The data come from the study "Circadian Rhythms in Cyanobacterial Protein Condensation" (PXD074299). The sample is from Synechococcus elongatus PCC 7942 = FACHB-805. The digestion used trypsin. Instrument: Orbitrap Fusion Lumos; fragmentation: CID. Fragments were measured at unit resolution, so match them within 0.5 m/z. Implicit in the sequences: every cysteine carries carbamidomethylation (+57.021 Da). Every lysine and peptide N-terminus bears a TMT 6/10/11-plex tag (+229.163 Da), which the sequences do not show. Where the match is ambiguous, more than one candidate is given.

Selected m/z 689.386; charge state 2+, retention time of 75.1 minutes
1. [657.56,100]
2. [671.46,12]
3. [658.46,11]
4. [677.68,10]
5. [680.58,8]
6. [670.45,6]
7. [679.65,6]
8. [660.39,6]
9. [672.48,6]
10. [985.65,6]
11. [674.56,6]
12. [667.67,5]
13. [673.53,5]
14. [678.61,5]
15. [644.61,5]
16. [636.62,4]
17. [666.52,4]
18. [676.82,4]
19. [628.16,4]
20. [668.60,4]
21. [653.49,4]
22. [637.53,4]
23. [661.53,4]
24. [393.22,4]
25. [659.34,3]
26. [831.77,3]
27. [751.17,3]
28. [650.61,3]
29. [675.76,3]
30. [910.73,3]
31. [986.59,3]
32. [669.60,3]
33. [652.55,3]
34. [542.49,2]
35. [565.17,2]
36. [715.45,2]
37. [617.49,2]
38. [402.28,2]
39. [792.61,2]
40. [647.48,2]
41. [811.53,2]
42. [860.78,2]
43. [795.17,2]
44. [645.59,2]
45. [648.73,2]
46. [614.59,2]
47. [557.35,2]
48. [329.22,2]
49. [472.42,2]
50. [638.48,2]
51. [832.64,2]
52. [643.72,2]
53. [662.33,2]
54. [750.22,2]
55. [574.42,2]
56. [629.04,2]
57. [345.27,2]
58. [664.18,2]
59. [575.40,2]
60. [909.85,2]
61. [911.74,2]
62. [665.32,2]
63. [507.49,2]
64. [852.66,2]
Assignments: y3 +AM[+15.9949]R = 393.22, b3 +DIV = 557.35, b7 = 985.65, p-H2O^2 = 680.58, b7 isotope = 986.59
Likeliest peptide: DIVTVLDAM[+15.9949]R
ID confidence: 85%
PTMs: oxidation on M9; Cleavages seen: 2 of 9; Protein's organism: Synechococcus elongatus; Residues whose order the peaks leave open: D1-V3, T4-D7, A8-R10